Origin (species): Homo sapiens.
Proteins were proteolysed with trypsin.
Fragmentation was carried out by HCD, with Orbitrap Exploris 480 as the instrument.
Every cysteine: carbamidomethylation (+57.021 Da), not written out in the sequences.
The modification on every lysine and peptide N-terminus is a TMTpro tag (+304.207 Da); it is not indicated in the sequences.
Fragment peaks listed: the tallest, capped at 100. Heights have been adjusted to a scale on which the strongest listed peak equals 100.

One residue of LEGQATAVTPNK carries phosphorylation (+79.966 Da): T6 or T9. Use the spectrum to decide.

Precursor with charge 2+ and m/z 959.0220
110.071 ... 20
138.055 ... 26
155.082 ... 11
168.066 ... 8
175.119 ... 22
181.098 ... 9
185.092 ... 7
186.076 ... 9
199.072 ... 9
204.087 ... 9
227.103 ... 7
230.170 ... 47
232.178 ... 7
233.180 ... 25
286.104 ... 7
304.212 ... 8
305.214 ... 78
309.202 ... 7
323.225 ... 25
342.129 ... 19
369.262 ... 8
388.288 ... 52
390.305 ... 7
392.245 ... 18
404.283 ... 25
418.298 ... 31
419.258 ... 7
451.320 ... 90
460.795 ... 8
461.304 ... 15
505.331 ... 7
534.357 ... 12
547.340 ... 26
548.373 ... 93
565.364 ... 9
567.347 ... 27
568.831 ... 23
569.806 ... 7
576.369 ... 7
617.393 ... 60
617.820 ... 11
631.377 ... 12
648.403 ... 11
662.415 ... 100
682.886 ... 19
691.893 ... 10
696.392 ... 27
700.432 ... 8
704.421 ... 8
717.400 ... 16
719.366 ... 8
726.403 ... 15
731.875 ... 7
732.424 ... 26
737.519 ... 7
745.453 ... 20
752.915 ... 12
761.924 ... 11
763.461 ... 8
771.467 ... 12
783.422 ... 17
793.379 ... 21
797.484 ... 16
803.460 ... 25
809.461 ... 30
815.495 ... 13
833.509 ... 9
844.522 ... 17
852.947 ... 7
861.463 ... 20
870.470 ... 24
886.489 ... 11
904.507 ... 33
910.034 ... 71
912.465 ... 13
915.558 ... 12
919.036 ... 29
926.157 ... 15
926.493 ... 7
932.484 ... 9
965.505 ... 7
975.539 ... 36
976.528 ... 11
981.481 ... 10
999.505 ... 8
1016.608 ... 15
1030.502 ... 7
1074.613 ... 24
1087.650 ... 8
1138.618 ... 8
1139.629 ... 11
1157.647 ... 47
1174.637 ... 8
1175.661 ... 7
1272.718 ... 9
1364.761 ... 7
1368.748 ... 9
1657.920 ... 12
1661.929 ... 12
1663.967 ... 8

b6 at 904.507, b7 at 975.539 and b8 at 1074.613 can be explained by T9 but not by T6. The modification is located at T9, i.e. LEGQATAVT[+79.9663]PNK.

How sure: firm, 99%
Explained peaks: 305.214: tag ion, 390.305: a1, 418.298: b1, 451.320: y1, 547.340: b2, 565.364: y2, 576.369: a3, 662.415: y3, 704.421: a4, 732.424: b4, 745.453: y4-H3PO4, 803.460: b5, 844.522: y5-H3PO4, 886.489: b6-H2O, 904.507: b6, 910.034: p-H3PO4^2+, 915.558: y6-H3PO4, 975.539: b7, 1016.608: y7-H3PO4, 1074.613: b8, 1087.650: y8-H3PO4, 1157.647: b9-H3PO4, 1272.718: y10-H3PO4, 1368.748: b11-H3PO4